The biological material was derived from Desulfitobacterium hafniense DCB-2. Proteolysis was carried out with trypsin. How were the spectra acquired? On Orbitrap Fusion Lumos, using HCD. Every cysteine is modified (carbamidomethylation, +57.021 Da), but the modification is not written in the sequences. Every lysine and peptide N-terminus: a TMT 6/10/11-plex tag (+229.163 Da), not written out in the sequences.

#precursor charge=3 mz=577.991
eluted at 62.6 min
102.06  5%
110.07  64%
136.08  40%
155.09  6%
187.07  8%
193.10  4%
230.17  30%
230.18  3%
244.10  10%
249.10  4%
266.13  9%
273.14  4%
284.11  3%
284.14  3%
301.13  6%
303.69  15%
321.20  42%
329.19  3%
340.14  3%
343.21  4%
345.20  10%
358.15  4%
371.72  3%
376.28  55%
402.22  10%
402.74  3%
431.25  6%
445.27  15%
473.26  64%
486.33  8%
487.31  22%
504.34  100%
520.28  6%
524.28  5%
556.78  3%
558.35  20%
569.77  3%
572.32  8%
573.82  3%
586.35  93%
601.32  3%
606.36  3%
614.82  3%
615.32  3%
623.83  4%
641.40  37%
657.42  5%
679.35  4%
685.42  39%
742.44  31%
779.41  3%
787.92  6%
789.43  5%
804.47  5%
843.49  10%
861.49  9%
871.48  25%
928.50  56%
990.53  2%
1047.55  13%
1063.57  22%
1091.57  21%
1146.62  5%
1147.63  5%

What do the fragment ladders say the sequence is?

Neutral mass 1730.951 Da (precursor m/z 577.991, 3+).

For the y series, read from the C-terminus and start from water plus a proton (19.018):
y1 376.28: +357.26 = K(+229.16)
y2 504.34: +128.06 = Q
y3 641.40: +137.06 = H
y4 804.47: +163.07 = Y
y5 861.49: +57.02 = G
y6 990.53: +129.04 = E
y7 1047.55: +57.02 = G
y8 1146.62: +99.07 = V
The gap from the last y ion to the whole peptide (MH+) is 585.34, which corresponds to a stretch of undetermined residues

b series, N-terminal end first, starting from the mass of a proton (1.007):
b1 345.20: +344.19 = D with the terminal +229.16
b2 402.22: +57.02 = G
b3 473.26: +71.04 = A
b4 586.35: +113.09 = L/I
b5 685.42: +99.07 = V
b6 742.44: +57.02 = G
b7 871.48: +129.04 = E
b8 928.50: +57.02 = G
b9 1091.57: +163.07 = Y
Mass difference, last b ion to MH+ minus H2O: 622.38 = a stretch of undetermined residues

Matched peptide: DGAIVGEGYHQK. Calculated mass: 1730.936 Da. The masses do not tell L from I, so that choice is not read from the ladders.

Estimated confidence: high
Peak identities: 376.28 = y1+, 504.34 = y2+, 641.40 = y3+, 321.20 = y3++, 804.47 = y4+, 402.74 = y4++, 861.49 = y5+, 431.25 = y5++, 990.53 = y6+, 1047.55 = y7+, 524.28 = y7++, 1146.62 = y8+, 573.82 = y8++, 345.20 = b1+, 402.22 = b2+, 473.26 = b3+, 586.35 = b4+, 685.42 = b5+, 742.44 = b6+, 871.48 = b7+, 928.50 = b8+, 1091.57 = b9+, 614.82 = b10++, 486.33 = y2-H2O+, 487.31 = y2-NH3+, 445.27 = a3+, 558.35 = a4+, 657.42 = a5+, 843.49 = a7+, 1063.57 = a9+, 572.32 = precursor-NH3+++, 187.07 = GE internal, 244.10 = GEG internal, 266.13 = HQ internal, 273.14 = YH-CO internal, 301.13 = YH internal, 358.15 = GYH internal, 102.06 = imm. E, 110.07 = imm. H, 136.08 = imm. Y, 230.17 = intact tag, 615.32 = b10++ 13C, 1147.63 = y8+ 13C